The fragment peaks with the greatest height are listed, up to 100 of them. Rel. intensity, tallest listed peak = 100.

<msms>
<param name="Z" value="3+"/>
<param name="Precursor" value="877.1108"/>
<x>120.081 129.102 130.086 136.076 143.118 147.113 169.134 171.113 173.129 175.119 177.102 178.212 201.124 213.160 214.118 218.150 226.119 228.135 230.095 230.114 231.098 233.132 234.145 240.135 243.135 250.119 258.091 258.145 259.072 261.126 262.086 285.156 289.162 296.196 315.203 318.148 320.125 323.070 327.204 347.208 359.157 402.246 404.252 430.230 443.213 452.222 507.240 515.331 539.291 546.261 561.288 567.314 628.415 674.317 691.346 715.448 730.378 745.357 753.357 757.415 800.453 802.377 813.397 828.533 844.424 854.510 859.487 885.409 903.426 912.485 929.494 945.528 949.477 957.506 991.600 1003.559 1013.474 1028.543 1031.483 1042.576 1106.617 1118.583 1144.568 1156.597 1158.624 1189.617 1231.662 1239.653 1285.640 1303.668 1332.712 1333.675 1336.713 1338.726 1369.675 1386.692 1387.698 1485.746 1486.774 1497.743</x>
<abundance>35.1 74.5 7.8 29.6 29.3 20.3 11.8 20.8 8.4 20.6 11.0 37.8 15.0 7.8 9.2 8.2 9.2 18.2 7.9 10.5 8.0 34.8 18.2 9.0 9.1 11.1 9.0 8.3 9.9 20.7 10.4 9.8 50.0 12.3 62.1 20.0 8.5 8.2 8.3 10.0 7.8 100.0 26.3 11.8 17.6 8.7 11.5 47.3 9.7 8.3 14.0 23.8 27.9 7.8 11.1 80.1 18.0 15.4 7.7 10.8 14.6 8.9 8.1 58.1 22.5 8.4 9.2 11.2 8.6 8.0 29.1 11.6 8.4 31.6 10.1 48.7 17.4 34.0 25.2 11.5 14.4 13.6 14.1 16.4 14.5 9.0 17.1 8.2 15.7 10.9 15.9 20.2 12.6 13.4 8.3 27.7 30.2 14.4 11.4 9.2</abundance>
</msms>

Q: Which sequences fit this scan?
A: M(ox)IGIDAGAGTQIVTEQALNYYGLSK
Confidence: 99%
Competing matches: none

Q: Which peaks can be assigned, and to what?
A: {"y1-H2O": 129.102, "a2": 233.132, "y9": 1028.543, "y8": 957.506, "y12 isotope": 1387.698, "imm Y": 136.076, "y12": 1386.692, "y4": 404.252, "b11": 1031.483, "y5": 567.314, "y7": 844.424, "b2": 261.126, "y1": 147.113, "b3": 318.148, "y2": 234.145, "y6": 730.378, "b11-H2O": 1013.474, "y10": 1156.597, "y11": 1285.640, "b8": 745.357, "b12": 1144.568, "b10-H2O": 885.409, "internal AGT": 230.114, "internal GLS-H2O": 240.135, "b9": 802.377, "b10": 903.426, "b5": 546.261, "internal GLS": 258.145, "y12-NH3": 1369.675, "b7": 674.317, "internal TEQ": 359.157, "y1-NH3": 130.086}

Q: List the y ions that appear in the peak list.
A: y1, y2, y4, y5, y6, y7, y8, y9, y10, y11 and y12.

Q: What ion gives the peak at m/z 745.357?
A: m/z 745.357 is assigned as b8, that is, the first 8 residues (MIGIDAGA), charge 1+.

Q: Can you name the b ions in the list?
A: b2, b3, b5, b7, b8, b9, b10, b11 and b12.